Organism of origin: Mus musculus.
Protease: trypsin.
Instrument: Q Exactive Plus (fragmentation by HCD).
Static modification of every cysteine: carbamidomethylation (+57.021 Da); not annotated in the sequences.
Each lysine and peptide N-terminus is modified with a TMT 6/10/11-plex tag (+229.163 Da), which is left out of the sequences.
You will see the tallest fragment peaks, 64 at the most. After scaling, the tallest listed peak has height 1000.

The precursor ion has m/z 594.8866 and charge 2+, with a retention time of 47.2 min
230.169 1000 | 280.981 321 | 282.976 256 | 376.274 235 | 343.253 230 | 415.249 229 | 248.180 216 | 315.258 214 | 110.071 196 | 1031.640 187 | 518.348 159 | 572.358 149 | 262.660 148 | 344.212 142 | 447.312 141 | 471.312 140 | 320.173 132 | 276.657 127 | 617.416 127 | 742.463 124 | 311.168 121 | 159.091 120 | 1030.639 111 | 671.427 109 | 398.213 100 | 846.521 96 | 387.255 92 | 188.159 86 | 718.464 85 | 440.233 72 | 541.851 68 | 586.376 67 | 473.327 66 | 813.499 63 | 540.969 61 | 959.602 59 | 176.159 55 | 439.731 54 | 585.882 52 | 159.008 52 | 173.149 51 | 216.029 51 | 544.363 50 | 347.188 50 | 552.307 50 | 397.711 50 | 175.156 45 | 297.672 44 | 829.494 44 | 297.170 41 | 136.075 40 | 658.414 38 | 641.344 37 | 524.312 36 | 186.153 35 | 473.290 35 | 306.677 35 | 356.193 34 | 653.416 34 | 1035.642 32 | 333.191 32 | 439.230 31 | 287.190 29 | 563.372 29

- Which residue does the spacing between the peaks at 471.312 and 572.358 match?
  A residue mass of 101.048, that of threonine (T), matches the observed gap of 101.046.

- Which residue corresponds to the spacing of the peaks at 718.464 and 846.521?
  The residue mass of glutamine (Q) is 128.059, which matches the gap of 128.057.

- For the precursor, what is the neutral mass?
  It comes to 1187.759 Da, via (m/z − 1.00728) × 2.

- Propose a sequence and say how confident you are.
  IQTVAAK
Certainty: 99%
Other contenders: none

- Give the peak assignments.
  230.169 is whole tag, 315.258 is a1, 343.253 is b1, 376.274 is y1, 415.249 is y6-NH3²⁺, 447.312 is y2, 471.312 is b2, 518.348 is y3, 544.363 is a3, 572.358 is b3, 585.882 is precursor-H2O²⁺, 586.376 is precursor-NH3²⁺, 617.416 is y4, 653.416 is b4-H2O, 671.427 is b4, 718.464 is y5, 742.463 is b5, 813.499 is b6, 829.494 is y6-NH3, 846.521 is y6